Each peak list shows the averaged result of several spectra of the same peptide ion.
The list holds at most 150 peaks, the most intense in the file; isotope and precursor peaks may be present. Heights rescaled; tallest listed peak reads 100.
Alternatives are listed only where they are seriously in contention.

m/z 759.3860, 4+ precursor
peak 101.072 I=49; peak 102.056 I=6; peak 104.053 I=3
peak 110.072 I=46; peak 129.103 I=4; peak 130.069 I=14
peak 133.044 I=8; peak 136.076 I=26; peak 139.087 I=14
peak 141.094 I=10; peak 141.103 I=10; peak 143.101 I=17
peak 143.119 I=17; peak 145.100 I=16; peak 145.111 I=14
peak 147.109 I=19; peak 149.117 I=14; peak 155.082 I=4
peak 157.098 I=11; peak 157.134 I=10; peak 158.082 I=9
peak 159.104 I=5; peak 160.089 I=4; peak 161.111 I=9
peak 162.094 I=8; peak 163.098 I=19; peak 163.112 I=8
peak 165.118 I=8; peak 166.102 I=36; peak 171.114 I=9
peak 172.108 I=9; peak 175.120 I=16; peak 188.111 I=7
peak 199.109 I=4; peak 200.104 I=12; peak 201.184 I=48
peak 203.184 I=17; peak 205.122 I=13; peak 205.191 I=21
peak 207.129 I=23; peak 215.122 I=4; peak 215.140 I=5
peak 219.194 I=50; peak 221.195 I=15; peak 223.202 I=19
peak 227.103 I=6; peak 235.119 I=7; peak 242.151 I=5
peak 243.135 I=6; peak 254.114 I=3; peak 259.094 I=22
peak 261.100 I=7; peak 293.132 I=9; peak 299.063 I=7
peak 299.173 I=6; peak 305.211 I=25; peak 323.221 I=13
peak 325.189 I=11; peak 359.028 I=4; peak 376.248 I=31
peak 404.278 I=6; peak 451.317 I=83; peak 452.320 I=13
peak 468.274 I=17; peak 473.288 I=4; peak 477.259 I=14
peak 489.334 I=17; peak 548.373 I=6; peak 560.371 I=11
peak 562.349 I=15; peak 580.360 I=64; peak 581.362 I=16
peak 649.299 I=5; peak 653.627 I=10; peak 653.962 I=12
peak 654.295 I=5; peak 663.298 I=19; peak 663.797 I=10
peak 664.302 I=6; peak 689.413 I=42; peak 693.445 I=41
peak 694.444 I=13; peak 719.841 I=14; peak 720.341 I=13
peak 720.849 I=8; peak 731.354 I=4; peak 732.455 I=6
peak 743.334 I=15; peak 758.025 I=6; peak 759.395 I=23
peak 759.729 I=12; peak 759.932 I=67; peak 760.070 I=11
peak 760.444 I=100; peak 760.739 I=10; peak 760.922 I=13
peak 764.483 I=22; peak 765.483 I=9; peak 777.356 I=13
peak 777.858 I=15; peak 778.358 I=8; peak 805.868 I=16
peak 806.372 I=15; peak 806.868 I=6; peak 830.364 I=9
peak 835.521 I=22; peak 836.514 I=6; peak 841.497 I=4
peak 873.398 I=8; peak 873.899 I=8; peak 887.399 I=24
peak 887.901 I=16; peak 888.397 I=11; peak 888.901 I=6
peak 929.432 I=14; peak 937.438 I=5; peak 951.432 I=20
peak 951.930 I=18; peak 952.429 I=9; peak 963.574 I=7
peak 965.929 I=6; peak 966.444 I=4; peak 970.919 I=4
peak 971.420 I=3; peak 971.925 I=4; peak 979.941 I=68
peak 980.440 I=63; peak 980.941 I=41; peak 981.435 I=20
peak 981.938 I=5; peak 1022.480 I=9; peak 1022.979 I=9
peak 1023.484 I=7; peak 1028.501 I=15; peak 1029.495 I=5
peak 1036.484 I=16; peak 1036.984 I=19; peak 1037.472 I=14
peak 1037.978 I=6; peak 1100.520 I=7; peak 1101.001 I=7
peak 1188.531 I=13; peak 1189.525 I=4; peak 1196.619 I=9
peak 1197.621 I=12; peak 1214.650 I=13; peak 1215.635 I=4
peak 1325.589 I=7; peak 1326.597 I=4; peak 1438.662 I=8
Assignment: (itraq8)-YC(cam)DSVVC(cam)HIN(deam)GYQGIQAALEK(itraq8), 99%
PTMs: an iTRAQ 8-plex tag on the N-terminus, carbamidomethylation on C2, carbamidomethylation on C7, deamidation on N10 and an iTRAQ 8-plex tag on K21; Explained intensity: 49%; Protein match: NADH-quinone oxidoreductase subunit E (nuoE, P0AFD1); Stretches of unproven order: C2-D3
Assigned peaks:
y(1) 451.317
b(14)^2+ 979.941
y(2) 580.360
b(14)^2+ iso1 980.440
immonium Q 101.072
immonium H 110.072
y(3) 693.445
b(14)^2+ iso2 980.941
immonium Y 136.076
intact tag 305.211
b(12)^2+ 887.399
p^4+ 759.395
y(4) 764.483
y(5) 835.521
b(13)^2+ 951.432
b(14)^2+ iso3 981.435
b(15)^2+ iso1 1036.984
b(8)^2+ 663.298
b(13)^2+ iso1 951.930
b(1) 468.274
b(12)^2+ iso1 887.901
y(2) iso1 581.362
b(11)^2+ 805.868
b(15)^2+ 1036.484
y(2)-H2O 562.349
b(3) 743.334
b(10)^2+ iso1 777.858
b(6) 1028.501
b(11)^2+ iso1 806.372
b(15)^2+ iso2 1037.472
b(9)^2+ 719.841
b(5) 929.432
y(1) iso1 452.320
b(9)^2+ iso1 720.341
b(7) 1188.531
b(10)^2+ 777.356
y(3) iso1 694.444
b(12)^2+ iso2 888.397
b(8)^2+ iso1 663.797
b(4) 830.364
b(13)^2+ iso2 952.429
y(4) iso1 765.483
immonium C(cam) 133.044
b(9)^2+ iso2 720.849
b(10)^2+ iso2 778.358
b(9) 1438.662
b(16)^2+ 1100.520
y(6) 963.574
b(8) 1325.589
int. QGI 299.173
b(11)^2+ iso2 806.868
b(15)^2+ iso3 1037.978
immonium E 102.056
y(5) iso1 836.514
b(8)^2+ iso2 664.302
b(12)^2+ iso3 888.901
b(6) iso1 1029.495
b(7) iso1 1189.525
y(6)-H2O^2+ 473.288
b(8) iso1 1326.597

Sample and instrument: In terms of species, the sample is from Escherichia coli. The spectra were recorded with HCD fragmentation.